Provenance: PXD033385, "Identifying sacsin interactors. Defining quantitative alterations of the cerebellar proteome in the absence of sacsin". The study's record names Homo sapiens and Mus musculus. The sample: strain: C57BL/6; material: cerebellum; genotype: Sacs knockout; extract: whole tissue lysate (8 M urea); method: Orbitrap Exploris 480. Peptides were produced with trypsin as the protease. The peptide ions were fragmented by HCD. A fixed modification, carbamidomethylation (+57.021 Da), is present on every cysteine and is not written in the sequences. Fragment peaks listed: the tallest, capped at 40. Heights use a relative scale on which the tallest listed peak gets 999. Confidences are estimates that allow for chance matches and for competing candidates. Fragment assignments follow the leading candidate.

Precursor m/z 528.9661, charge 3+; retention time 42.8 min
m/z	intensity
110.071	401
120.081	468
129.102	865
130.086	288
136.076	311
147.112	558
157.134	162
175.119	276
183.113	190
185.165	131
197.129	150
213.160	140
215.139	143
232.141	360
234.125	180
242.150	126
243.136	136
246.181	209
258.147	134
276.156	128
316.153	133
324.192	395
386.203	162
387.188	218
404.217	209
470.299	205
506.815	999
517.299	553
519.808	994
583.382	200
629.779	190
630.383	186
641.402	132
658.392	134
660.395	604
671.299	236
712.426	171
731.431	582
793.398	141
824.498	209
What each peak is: y1-18 at 129.102; y1 at 147.112; y4 at 517.299; y1-17 at 130.086; y3-17 at 387.188; y3 at 404.217; b4 at 470.299; b5 at 583.382; y5 at 630.383; b6 at 712.426; y3-18 at 386.203; y2-18 at 258.147; y2 at 276.156
Best hit: KVEILENEIIQEK
ID confidence: 0.99
PTMs: none
Formula: C70H121N17O24
Calculated monoisotopic mass: 1583.8770 Da
Precursor error: -0.4 ppm
Matched intensity: 32%
Cleavages seen: 8 of 12
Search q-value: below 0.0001
Protein's organism: Mus musculus
Measured neutral mass: 1583.876 Da
Order not shown by the fragments: K1-I4, N7-E8